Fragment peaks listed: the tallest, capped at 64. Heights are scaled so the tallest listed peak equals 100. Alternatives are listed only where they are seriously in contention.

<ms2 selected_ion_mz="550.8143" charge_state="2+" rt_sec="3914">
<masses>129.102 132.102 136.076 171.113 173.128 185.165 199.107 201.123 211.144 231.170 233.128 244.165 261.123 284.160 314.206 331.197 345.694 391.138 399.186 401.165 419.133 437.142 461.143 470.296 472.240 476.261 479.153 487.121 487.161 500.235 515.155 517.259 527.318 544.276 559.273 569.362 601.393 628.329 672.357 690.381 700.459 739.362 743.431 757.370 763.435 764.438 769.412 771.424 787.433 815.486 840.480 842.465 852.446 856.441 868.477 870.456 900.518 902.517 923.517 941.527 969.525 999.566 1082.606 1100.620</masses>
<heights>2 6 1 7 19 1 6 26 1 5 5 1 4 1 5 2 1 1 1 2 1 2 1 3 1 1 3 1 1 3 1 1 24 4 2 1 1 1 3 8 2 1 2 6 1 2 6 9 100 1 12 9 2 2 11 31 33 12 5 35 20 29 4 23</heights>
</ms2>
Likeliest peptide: TPSDVKELVL 0.99
Modified residues: none
Molecular formula: C49H85N11O17
Monoisotopic mass: 1099.6125 Da
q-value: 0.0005
Species: Homo sapiens
Neutral mass: 1099.614 Da
Order taken from the database: none
Peak assignments: {"a(9)": 941.527, "b(8)": 870.456, "y(9)": 999.566, "precursor": 1100.620, "b(9)": 969.525, "y(8)": 902.517, "a(8)": 842.465, "a(2)": 171.113, "y(1)": 132.102, "b(7)": 757.370, "b(2)": 199.107, "y(2)": 231.170, "b(5)": 500.235, "internal VKEL": 470.296, "b(8)-H2O": 852.446, "b(4)": 401.165, "y(6)": 700.459, "y(7)": 815.486, "a(5)": 472.240, "b(6)": 628.329, "b(9)-H2O 2+": 476.261, "b(7)-H2O": 739.362, "internal PSDV": 399.186, "y(5)": 601.393}

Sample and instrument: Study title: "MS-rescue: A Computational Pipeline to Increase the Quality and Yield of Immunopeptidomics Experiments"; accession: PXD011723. Organism of origin: Homo sapiens. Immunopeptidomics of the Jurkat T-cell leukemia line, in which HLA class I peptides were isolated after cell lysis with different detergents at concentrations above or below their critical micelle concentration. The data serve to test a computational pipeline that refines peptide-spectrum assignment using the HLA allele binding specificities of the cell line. There was no protease digestion in this experiment. Source instrument: Orbitrap Fusion Lumos.